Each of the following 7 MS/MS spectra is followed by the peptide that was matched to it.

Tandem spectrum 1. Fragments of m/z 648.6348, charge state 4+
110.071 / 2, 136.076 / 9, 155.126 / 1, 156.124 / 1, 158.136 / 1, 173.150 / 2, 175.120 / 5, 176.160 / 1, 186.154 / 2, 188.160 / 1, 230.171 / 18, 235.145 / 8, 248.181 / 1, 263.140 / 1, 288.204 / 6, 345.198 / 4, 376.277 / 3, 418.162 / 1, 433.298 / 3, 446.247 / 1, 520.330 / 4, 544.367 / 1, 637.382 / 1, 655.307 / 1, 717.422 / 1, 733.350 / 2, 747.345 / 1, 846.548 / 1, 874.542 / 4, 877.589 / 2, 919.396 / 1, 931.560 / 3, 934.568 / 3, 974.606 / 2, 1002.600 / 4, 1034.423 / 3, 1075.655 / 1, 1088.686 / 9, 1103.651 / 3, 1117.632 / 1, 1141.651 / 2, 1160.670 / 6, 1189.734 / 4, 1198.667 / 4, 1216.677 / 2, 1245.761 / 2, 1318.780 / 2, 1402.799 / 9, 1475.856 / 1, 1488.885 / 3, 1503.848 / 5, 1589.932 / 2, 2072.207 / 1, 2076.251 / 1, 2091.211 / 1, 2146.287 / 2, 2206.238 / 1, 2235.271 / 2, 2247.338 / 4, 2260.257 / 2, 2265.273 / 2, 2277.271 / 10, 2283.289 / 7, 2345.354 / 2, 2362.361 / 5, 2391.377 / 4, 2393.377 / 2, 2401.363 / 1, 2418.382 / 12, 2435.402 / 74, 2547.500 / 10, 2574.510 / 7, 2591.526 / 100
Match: [TMT6plex]-DTAK[TMT6plex]QTGIETPNK[TMT6plex]SGK[TMT6plex] - firm
Molecular formula: C101[13C]16H199N25[15N]4O35 | From protein: Nuclear pore complex protein Nup153 (NUP153, P49790) | Protein's organism: Homo sapiens | Neutral mass: 2590.510 Da
Fragment annotation:
376.277 → y1
433.298 → y2
520.330 → y3
877.589 → y4
1088.686 → y6
1189.734 → y7
1318.780 → y8
1488.885 → y10
1589.932 → y11
2146.287 → y14
2247.338 → y15
345.198 → b1
446.247 → b2
874.542 → b4
1002.600 → b5
1103.651 → b6
1160.670 → b7
637.382 → b8++
1402.799 → b9
1503.848 → b10
2072.207 → b13
974.606 → y5-NH3
846.548 → a4
1075.655 → a6
1475.856 → a10
2591.526 → precursor
230.171 → cleaved tag

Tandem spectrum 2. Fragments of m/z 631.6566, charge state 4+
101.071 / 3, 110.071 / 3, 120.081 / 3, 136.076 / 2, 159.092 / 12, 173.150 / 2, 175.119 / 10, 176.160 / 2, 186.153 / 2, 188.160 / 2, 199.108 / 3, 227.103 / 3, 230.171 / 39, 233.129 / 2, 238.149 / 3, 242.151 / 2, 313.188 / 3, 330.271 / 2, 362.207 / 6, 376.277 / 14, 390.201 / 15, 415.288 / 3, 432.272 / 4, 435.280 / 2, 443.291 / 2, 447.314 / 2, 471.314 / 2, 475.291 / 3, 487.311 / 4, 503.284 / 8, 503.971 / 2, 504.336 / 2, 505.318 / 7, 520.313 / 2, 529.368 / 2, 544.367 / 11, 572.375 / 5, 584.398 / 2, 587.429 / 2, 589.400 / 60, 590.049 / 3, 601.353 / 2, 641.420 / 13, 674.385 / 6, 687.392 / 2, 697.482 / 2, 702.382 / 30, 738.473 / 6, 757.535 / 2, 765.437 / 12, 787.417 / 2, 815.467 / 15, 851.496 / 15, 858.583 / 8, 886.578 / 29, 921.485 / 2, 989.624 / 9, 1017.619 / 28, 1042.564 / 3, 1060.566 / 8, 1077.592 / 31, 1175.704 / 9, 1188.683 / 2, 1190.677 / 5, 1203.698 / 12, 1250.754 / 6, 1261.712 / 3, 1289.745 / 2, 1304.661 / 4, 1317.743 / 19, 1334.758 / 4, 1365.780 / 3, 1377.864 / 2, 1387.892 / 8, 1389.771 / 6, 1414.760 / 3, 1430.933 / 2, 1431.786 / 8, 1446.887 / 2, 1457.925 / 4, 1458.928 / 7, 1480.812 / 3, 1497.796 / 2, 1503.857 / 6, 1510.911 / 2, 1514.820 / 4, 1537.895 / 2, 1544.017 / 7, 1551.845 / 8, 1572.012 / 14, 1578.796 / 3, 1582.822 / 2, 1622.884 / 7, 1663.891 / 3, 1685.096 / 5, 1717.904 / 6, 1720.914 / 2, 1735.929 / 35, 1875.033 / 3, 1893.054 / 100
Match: [TMT6plex]-GSK[TMT6plex]GK[TMT6plex]LEAIITPPPAK[TMT6plex] - good
Molecular formula: C105[13C]16H207N23[15N]4O29 | From protein: Core histone macro-H2A.1 (MACROH2A1, O75367) | Protein's organism: Homo sapiens | Neutral mass: 2522.597 Da
Fragment annotation:
376.277 → y1
447.314 → y2
544.367 → y3
641.420 → y4
738.473 → y5
1387.892 → b7
1458.928 → b8
1572.012 → b9
1685.096 → b10
1430.933 → a8
1544.017 → a9
230.171 → cleaved tag

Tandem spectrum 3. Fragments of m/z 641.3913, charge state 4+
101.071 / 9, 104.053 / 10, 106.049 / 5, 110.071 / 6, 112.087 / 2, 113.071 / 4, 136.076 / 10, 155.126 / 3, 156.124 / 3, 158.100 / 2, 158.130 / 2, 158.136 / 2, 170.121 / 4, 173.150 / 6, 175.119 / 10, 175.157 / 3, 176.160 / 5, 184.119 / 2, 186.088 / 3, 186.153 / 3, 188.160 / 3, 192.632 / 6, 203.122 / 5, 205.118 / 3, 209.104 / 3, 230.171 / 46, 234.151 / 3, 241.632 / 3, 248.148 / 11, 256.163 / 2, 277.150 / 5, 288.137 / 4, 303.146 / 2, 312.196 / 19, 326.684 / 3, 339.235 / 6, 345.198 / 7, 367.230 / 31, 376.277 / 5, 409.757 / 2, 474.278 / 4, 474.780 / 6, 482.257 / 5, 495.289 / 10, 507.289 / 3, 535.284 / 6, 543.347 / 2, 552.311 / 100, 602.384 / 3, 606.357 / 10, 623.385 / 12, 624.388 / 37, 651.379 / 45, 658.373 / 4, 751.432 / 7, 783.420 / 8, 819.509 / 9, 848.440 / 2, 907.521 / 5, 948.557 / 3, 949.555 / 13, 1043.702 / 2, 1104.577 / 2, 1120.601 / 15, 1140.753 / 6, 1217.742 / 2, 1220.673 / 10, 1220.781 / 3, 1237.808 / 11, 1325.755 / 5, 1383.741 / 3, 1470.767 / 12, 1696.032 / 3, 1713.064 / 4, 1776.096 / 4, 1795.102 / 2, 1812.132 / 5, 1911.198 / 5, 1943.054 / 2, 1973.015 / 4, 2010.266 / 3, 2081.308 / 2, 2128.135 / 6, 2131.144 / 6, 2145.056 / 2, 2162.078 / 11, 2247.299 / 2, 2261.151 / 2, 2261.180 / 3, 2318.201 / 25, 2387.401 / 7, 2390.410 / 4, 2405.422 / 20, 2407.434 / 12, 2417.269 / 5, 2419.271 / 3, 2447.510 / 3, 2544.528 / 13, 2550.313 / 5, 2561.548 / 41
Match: [TMT6plex]-DHAVVVGVYRPPPK[TMT6plex]VK[TMT6plex]N - good
Molecular formula: C110[13C]12H199N28[15N]3O28 | From protein: rRNA 2'-O-methyltransferase fibrillarin (FBL, P22087) | Protein's organism: Homo sapiens | Neutral mass: 2561.536 Da
Fragment annotation:
1043.702 → y5
1140.753 → y6
1237.808 → y7
1713.064 → y11
1812.132 → y12
1911.198 → y13
2010.266 → y14
2081.308 → y15
345.198 → b1
482.257 → b2
241.632 → b2++
277.150 → b3++
326.684 → b4++
751.432 → b5
907.521 → b7
1325.755 → b10
507.289 → b12+++
1220.781 → y7-NH3
1696.032 → y11-NH3
1795.102 → y12-NH3
535.284 → b3-H2O
110.071 → H immonium
112.087 → R-NH3 immonium
136.076 → Y immonium
230.171 → cleaved tag

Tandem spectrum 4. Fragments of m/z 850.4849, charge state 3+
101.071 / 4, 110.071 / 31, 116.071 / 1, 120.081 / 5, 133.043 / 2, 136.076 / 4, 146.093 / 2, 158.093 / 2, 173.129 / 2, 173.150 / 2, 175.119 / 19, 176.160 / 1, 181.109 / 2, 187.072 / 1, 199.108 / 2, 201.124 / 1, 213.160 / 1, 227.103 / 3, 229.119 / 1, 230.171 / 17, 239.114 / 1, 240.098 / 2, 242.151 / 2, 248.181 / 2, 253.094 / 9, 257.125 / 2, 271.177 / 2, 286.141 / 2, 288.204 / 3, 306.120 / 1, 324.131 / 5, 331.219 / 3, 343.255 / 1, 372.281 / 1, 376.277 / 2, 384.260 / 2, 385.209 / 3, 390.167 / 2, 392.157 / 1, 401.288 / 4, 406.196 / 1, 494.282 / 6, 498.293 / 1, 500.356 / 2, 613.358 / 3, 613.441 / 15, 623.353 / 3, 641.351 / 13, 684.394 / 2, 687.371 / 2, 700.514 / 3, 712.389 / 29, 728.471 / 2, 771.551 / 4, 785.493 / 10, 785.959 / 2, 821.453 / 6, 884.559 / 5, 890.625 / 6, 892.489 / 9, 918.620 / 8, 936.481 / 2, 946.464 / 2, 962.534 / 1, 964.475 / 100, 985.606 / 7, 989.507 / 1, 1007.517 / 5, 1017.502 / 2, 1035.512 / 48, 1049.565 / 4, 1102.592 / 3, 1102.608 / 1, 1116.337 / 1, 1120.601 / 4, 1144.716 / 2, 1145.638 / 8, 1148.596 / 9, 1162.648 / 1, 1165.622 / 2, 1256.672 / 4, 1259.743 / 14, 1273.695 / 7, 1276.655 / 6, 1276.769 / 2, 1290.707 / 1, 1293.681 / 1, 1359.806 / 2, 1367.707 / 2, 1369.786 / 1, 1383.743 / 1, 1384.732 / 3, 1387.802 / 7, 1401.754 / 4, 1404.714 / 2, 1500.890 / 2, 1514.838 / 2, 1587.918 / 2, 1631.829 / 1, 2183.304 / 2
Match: [TMT6plex]-LK[TMT6plex]AFPEDQLSIPEYVSVR - firm
Molecular formula: C112[13C]8H191N25[15N]2O33 | From protein: Progesterone-induced-blocking factor 1 (PIBF1, Q8WXW3) | Protein's organism: Homo sapiens | Neutral mass: 2548.433 Da
Fragment annotation:
175.119 → y1
623.353 → y5
962.534 → y8
1049.565 → y9
1162.648 → y10
1290.707 → y11
1631.829 → y14
343.255 → b1
700.514 → b2
771.551 → b3
918.620 → b4
1144.716 → b6
1259.743 → b7
1387.802 → b8
1500.890 → b9
1587.918 → b10
158.093 → y1-NH3
1369.786 → b8-H2O
890.625 → a4
1359.806 → a8
101.071 → Q immonium
120.081 → F immonium
136.076 → Y immonium
230.171 → cleaved tag

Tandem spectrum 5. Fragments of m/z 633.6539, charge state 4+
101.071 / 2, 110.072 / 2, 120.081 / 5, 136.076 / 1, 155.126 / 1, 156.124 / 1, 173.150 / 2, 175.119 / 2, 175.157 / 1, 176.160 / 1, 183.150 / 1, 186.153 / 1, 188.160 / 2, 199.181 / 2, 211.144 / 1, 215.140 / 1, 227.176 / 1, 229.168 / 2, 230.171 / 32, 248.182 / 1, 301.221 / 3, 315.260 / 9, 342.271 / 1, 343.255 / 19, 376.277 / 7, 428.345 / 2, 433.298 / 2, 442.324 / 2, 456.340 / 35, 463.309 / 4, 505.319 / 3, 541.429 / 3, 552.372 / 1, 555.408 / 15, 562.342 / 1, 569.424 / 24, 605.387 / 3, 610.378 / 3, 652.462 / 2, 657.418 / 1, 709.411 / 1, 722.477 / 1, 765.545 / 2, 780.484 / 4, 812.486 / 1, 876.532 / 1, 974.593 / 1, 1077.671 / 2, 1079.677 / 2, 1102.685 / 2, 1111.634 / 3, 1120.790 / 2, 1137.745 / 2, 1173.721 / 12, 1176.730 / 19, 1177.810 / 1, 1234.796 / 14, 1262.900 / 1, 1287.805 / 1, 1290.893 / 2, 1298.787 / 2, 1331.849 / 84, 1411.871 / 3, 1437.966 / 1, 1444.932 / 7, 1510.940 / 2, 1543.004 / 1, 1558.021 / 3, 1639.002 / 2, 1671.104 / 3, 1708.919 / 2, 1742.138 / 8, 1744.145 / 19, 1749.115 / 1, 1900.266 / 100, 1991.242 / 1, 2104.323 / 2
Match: [TMT6plex]-ILVPIQQVLK[TMT6plex]EGHLEK[TMT6plex] - firm
Molecular formula: C109[13C]12H206N25[15N]3O29 | From protein: Heat shock 70 kDa protein 13 (HSPA13, P48723) | Protein's organism: Homo sapiens | Neutral mass: 2530.586 Da
Fragment annotation:
376.277 → y1
505.319 → y2
812.486 → y5
1298.787 → y7
1411.871 → y8
1510.940 → y9
1639.002 → y10
343.255 → b1
456.340 → b2
555.408 → b3
652.462 → b4
765.545 → b5
315.260 → a1
428.345 → a2
657.418 → internal LK[TMT6plex]EG
101.071 → Q immonium
110.072 → H immonium
230.171 → cleaved tag

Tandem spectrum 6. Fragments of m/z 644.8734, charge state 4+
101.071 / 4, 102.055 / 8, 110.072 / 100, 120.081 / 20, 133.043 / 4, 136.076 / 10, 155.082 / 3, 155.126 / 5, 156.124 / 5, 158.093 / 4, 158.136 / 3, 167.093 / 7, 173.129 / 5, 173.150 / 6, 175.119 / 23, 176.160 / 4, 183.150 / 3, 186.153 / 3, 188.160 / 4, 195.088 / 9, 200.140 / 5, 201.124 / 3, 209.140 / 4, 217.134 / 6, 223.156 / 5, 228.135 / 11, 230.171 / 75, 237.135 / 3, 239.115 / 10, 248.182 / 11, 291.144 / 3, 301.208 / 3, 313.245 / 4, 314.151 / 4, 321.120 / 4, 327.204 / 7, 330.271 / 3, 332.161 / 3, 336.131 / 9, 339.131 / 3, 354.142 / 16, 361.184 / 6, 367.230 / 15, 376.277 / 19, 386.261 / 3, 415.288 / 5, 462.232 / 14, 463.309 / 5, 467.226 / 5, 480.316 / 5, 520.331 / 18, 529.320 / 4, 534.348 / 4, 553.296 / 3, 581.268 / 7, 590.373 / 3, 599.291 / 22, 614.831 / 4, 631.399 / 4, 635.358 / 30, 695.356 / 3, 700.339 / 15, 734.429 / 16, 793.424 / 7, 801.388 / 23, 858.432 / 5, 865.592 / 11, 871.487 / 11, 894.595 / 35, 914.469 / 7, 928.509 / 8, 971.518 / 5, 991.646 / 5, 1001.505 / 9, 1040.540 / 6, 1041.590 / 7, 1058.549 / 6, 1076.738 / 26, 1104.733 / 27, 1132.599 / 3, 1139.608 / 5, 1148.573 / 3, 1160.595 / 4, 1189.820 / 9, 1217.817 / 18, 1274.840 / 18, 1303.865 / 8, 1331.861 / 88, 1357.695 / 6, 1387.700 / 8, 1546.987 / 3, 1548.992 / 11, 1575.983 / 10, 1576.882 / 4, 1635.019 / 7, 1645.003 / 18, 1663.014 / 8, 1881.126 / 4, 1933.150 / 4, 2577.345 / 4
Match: [TMT6plex]-HIGK[TMT6plex]PLLGGPFSLTTHTGER - firm
Molecular formula: C111[13C]8H192N30[15N]2O31 | From protein: Protein SCO1 homolog, mitochondrial (SCO1, O75880) | Protein's organism: Homo sapiens | Neutral mass: 2575.464 Da
Fragment annotation:
175.119 → y1
361.184 → y3
462.232 → y4
599.291 → y5
700.339 → y6
801.388 → y7
914.469 → y8
1001.505 → y9
1148.573 → y10
793.424 → y15++
367.230 → b1
480.316 → b2
894.595 → b4
991.646 → b5
1104.733 → b6
1217.817 → b7
1274.840 → b8
1331.861 → b9
1575.983 → b11
1663.014 → b12
158.093 → y1-NH3
291.144 → y5-H2O++
1645.003 → b12-H2O
1076.738 → a6
1189.820 → a7
1303.865 → a9
1635.019 → a12
155.082 → internal GP
173.129 → internal SL-CO
201.124 → internal SL
228.135 → internal LGG
239.115 → internal TH
314.151 → internal PFS-H2O
332.161 → internal PFS
415.288 → internal GK[TMT6plex]
102.055 → E immonium
110.072 → H immonium
120.081 → F immonium
230.171 → cleaved tag

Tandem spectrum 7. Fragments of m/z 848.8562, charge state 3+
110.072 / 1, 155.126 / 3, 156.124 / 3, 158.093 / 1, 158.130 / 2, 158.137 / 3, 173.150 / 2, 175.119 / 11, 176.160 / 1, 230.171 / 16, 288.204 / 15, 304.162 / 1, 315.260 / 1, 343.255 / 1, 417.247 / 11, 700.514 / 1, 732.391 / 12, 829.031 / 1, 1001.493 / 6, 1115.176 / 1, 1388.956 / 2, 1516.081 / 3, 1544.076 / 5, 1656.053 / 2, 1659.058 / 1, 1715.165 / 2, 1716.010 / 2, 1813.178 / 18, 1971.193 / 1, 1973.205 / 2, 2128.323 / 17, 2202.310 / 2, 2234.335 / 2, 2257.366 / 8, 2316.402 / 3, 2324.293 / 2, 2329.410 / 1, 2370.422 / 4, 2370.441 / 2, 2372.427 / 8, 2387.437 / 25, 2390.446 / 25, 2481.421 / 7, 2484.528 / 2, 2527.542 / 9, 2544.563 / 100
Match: [TMT6plex]-LK[TMT6plex]EK[TMT6plex]K[TMT6plex]PGDLSDELR - firm
Molecular formula: C102[13C]16H202N24[15N]4O32 | From protein: Splicing factor 3B subunit 2 (SF3B2, Q13435) | Protein's organism: Homo sapiens | Neutral mass: 2543.547 Da
Fragment annotation:
175.119 → y1
288.204 → y2
417.247 → y3
732.391 → y6
1001.493 → y9
1716.010 → y11
2202.310 → y13
343.255 → b1
700.514 → b2
1544.076 → b5
1813.178 → b8
2128.323 → b11
2257.366 → b12
2370.441 → b13
158.093 → y1-NH3
315.260 → a1
1516.081 → a5
2544.563 → precursor
230.171 → cleaved tag

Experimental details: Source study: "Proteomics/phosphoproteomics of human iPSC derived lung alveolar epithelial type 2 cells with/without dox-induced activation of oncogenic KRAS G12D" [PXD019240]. The sample was prepared from Homo sapiens. The protease here was trypsin. Data were collected on Q Exactive HF-X. Multiply charged fragments may be listed at their singly charged m/z, since the data were charge-deconvoluted.